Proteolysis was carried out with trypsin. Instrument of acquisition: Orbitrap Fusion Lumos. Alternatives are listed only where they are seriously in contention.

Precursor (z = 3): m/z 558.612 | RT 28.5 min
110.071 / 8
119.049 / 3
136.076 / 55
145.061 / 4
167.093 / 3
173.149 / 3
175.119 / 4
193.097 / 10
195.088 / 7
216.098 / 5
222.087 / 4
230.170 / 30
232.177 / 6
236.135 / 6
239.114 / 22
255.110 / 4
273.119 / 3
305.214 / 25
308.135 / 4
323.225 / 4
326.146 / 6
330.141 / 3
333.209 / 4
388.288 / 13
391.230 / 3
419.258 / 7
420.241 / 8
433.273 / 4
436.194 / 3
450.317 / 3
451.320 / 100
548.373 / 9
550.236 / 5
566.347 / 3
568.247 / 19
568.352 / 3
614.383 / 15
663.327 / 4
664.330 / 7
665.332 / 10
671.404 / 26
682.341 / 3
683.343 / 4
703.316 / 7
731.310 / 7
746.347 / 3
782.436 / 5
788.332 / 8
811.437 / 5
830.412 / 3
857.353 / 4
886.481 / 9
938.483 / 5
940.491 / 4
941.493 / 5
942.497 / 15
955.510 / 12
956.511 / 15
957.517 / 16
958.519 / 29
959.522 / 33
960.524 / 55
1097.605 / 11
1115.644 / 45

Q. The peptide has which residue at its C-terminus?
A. K (lysine).

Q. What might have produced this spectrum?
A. THSQGGYGSQGYK(tmtpro)
Posterior probability: 99%

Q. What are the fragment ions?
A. 110.07 imm H, 136.08 imm Y, 239.11 b2, 255.11 int SQG-H2O, 273.12 int SQG, 305.21 tag ion, 308.14 b3-H2O, 326.15 b3, 330.14 int SQGG, 436.19 b4-H2O, 451.32 y1, 550.24 b6-H2O, 568.25 b6, 614.38 y2, 671.40 y3, 703.32 a7, 731.31 b7, 782.44 y4-NH3, 788.33 b8, 857.35 b9-H2O

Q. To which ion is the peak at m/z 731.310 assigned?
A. m/z 731.310 is b7: the first 7 residues (THSQGGY), charge 1+.

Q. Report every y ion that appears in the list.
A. y1, y2 and y3.

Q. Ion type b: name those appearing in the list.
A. b2, b3, b6, b7 and b8.

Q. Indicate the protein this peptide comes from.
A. Phenylalanine--tRNA ligase alpha subunit (Farsa, Q8C0C7), residues 299 to 311.